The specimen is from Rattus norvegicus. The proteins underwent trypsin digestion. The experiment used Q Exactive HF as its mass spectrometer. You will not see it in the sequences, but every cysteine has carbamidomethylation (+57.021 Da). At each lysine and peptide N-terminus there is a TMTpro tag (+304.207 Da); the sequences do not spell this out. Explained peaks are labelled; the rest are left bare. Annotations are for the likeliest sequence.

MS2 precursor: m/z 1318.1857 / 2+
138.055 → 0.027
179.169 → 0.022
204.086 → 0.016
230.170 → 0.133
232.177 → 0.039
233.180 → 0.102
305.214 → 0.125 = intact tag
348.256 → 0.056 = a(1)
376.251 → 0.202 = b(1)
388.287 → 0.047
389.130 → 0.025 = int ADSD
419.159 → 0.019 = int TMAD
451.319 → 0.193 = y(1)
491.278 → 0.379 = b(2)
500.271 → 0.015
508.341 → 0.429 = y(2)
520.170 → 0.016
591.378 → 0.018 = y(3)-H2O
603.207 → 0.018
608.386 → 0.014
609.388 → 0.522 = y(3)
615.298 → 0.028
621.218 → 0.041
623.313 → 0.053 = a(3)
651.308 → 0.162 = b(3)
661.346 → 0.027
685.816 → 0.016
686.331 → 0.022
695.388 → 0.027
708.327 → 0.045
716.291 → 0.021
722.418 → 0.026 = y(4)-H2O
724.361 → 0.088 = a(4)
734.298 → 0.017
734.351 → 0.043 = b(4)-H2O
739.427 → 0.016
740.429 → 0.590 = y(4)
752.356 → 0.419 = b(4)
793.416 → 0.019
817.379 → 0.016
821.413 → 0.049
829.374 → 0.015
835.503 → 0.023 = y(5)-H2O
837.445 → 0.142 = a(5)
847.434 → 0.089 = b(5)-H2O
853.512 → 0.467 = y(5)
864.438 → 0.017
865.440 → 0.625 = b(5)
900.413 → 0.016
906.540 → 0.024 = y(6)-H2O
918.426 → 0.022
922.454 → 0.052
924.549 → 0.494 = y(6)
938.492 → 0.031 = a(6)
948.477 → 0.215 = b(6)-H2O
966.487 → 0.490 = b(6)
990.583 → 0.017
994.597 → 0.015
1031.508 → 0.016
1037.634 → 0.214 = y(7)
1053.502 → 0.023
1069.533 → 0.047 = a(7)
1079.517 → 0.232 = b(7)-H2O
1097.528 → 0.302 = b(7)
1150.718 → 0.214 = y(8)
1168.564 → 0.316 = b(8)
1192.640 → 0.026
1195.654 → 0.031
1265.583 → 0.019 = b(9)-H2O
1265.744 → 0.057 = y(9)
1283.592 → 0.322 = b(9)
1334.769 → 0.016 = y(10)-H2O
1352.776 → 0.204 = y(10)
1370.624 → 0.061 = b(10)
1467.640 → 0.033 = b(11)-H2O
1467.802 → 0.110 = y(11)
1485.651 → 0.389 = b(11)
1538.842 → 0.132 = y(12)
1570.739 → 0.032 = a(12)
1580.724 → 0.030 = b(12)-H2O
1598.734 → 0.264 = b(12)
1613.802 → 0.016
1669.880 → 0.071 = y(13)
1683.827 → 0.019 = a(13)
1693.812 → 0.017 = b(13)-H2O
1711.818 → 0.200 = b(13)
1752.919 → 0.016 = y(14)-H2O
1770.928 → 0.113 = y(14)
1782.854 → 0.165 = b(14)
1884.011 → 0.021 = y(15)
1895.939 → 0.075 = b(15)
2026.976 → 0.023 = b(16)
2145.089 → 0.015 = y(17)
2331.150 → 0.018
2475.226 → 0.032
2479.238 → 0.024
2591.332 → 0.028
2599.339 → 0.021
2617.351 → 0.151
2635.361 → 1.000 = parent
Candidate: ADCTITMADSDLLALMTGK (secure)
PTMs: only the fixed ones
Chemical formula: C99[13C]14H193N23[15N]4O37S3
Theoretical neutral mass: 2634.3564 Da
Error: +0.2 ppm
Bonds covered: 18 of 18
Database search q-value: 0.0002
Measured neutral mass: 2634.357 Da
Residues the ladder does not order: none